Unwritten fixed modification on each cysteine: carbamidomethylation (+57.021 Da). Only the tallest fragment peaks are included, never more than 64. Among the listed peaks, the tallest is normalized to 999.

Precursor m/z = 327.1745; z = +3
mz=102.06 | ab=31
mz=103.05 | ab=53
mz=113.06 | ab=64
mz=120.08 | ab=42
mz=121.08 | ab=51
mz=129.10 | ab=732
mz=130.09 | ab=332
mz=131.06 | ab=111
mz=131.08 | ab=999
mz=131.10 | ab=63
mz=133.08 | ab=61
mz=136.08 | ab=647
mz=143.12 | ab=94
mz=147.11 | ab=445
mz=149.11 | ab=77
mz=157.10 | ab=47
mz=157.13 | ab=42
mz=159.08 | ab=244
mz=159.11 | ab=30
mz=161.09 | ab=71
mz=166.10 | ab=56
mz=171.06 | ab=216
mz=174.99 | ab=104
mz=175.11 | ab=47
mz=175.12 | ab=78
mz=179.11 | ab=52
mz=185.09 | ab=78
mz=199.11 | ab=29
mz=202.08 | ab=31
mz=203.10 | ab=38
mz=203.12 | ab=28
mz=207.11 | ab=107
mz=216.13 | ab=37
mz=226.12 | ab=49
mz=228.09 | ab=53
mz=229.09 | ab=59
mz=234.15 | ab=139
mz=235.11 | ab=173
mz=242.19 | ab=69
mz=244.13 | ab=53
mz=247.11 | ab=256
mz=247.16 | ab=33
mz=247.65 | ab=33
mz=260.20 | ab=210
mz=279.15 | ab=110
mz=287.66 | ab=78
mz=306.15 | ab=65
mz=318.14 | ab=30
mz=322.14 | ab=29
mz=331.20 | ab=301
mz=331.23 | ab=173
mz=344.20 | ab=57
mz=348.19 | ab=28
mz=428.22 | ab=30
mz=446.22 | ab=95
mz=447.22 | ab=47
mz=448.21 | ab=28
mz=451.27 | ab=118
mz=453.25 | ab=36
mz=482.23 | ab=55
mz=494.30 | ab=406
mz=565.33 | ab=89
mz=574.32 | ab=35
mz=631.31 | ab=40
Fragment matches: a1 102.06, y1-H2O 129.10, y1-NH3 130.09, imm. Y 136.08, y1 147.11, y3-H2O(2+) 157.10, y3(2+) 166.10, y2-H2O 216.13, y2 234.15, y5-NH3(2+) 279.15, y5(2+) 287.66, y3 331.20, y6(2+) 344.20, y4-H2O 428.22, y4 446.22, y5 574.32, b5-H2O 631.31
Candidates: {"EYLKDPSK": 0.99}
PTMs: none
Molecular formula: C44H70N10O15
Precursor error: -0.6 ppm
Cleavages seen: 6 of 7
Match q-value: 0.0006
Neutral mass: 978.502 Da

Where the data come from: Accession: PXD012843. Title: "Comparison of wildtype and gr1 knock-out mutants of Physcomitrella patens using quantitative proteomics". The sample was sourced from Physcomitrium patens. The sample: material: protonema; treatment: low light; mixed genotypes: wild type background (plastid roGFP2 sensor line) and gr1 knockout. The digesting enzyme was trypsin. The spectra come from Q Exactive, and fragmentation was by HCD.